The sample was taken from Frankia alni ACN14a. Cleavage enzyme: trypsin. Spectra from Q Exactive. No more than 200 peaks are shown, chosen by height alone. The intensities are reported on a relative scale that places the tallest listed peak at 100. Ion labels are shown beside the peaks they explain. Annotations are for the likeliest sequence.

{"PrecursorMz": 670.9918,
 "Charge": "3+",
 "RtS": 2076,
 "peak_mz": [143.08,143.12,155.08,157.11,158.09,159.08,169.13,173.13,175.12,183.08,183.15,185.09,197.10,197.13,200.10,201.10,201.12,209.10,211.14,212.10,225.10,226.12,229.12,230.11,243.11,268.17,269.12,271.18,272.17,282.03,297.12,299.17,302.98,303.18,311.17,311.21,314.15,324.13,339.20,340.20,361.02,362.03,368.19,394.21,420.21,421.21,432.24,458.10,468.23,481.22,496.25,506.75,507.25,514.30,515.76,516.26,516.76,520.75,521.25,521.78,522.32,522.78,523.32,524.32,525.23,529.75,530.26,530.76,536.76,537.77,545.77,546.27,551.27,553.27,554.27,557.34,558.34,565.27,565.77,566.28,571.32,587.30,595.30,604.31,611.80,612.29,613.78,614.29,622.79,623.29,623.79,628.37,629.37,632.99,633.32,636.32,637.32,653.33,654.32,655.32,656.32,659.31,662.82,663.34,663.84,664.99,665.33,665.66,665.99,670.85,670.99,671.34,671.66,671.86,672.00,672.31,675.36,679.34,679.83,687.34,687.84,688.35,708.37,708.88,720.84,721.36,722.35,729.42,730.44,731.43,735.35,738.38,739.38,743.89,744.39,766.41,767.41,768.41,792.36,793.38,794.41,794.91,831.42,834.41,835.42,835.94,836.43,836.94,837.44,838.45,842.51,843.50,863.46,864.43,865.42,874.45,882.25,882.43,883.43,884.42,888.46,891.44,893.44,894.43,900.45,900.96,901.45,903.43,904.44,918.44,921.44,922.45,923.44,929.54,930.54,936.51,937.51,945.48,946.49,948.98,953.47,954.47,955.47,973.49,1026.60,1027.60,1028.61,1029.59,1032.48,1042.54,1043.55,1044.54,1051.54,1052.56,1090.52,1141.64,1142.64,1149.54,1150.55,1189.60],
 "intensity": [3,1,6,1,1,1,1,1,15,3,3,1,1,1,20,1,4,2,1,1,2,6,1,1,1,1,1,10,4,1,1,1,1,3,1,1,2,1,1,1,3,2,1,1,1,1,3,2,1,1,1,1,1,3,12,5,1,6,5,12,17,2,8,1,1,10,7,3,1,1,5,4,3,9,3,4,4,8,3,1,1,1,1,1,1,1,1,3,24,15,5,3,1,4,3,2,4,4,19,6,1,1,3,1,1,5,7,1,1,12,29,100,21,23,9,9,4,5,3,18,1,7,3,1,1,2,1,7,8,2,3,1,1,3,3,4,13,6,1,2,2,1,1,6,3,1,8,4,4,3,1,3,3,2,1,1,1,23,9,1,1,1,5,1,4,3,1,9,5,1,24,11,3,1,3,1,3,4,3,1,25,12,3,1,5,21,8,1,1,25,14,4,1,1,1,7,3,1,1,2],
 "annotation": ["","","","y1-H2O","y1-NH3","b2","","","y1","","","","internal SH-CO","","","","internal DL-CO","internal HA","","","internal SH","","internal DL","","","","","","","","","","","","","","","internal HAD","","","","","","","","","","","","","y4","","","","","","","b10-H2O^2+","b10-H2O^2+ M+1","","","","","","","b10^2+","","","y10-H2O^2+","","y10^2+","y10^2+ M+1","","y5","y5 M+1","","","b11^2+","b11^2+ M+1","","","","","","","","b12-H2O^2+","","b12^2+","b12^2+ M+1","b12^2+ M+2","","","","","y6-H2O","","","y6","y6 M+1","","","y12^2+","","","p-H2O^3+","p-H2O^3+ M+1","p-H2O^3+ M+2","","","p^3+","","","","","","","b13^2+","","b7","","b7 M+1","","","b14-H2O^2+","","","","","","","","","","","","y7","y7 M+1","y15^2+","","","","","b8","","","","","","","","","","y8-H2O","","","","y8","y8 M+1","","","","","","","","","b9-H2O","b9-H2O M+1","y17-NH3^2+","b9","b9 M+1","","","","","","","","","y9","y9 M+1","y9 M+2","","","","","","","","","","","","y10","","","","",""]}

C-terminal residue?
Arginine, R.

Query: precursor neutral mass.
It comes to 2009.954 Da, via (m/z − 1.00728) × 3.

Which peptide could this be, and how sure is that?
1) SALRGSDFSHADLTGSSFR, confident, 99%